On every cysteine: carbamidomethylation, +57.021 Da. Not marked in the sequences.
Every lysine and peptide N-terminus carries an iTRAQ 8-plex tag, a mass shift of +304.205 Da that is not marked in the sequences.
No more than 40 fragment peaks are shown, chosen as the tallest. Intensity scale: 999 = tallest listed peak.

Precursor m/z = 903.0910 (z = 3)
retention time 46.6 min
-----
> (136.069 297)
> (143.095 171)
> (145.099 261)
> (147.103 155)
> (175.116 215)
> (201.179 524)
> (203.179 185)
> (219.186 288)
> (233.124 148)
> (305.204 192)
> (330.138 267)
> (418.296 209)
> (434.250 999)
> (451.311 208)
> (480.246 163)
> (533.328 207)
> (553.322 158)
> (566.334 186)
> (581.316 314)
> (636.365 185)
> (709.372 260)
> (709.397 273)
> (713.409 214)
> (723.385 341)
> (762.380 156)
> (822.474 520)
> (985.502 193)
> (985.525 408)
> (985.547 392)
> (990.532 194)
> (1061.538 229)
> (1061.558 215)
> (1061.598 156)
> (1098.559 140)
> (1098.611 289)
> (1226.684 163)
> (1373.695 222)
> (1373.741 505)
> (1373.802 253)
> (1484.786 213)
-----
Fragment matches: b1 418.296; y1 451.311; b2 533.328; y2 566.334; y3 713.409; b4 762.380; b7 1061.538
Top candidate: IN(deam)DNVEAPYSYMEYFDK (55%); INDN(deam)VEAPYSYMEYFDK (15%); other (30%)
These differ only in where the modification sits.
Observed mass: 2706.251 Da

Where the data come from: The biological material was derived from Arachis hypogaea. Sample details: run type: fraction series; material: shell; extract: high-pH reversed-phase peptide fraction; itraq channels: mixed treatment conditions. Proteins were subjected to digestion with trypsin. Measured on TripleTOF 5600.